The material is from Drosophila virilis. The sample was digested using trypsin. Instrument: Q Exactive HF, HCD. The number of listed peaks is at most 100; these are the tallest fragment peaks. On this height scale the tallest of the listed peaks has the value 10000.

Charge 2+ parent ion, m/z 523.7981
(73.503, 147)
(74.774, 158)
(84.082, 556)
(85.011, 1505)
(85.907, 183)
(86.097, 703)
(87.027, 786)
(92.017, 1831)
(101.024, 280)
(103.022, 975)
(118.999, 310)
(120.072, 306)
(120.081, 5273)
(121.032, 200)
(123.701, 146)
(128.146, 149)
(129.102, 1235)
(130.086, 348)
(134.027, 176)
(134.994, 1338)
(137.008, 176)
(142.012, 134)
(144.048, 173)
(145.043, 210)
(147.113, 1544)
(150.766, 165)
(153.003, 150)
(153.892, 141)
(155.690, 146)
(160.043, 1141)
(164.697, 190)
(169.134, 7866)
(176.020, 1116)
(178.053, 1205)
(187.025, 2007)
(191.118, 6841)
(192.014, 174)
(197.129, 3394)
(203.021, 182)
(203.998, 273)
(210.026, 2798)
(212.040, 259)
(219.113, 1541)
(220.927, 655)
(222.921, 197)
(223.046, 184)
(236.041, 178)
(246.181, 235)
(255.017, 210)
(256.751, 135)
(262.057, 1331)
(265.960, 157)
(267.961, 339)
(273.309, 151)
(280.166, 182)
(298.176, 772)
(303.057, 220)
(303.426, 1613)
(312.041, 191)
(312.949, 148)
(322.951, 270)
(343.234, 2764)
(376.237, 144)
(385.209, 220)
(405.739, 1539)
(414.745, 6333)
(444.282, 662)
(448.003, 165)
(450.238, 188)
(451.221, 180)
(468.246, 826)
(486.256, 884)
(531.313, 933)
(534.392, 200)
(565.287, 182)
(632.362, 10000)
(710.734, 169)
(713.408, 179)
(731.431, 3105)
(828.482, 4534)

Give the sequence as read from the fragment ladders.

The precursor appears at m/z 523.7981 with charge 2+; its neutral mass is 1045.582 Da.

With water plus a proton (19.018) as the starting point, the y ladder from the C-terminus reads:
y1 147.113: +128.095 = K
y2 246.181: +99.068 = V
y3 343.234: +97.053 = P
y4 444.282: +101.048 = T
y5 531.313: +87.031 = S
y6 632.362: +101.049 = T
y7 731.431: +99.069 = V
y8 828.482: +97.051 = P
MH+ exceeds the last y ion by 218.11, corresponding to a gap that fits A + F (order open)

Sequence with mass gaps: <gap 218.11>PVTSTPVK.

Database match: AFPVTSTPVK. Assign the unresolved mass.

AF accounts for the 218.11 gap (calc. 218.106).
Total: 1045.581 Da calculated, 1045.582 Da from the precursor.

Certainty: 0.99
Peak identities: 147.113 y1 +K, 246.181 y2 +V, 343.234 y3 +P, 444.282 y4 +T, 531.313 y5 +S, 632.362 y6 +T, 731.431 y7 +V, 828.482 y8 +P, 414.745 y8²⁺, 219.113 b2 +AF, 129.102 y1-H2O, 130.086 y1-NH3, 405.739 y8-H2O²⁺, 191.118 a2, 169.134 internal PV-CO, 197.129 internal PV, 280.166 internal PVT-H2O, 298.176 internal PVT, 385.209 internal PVTS, 486.256 internal PVTST, 84.082 imm K-NH3, 120.081 imm F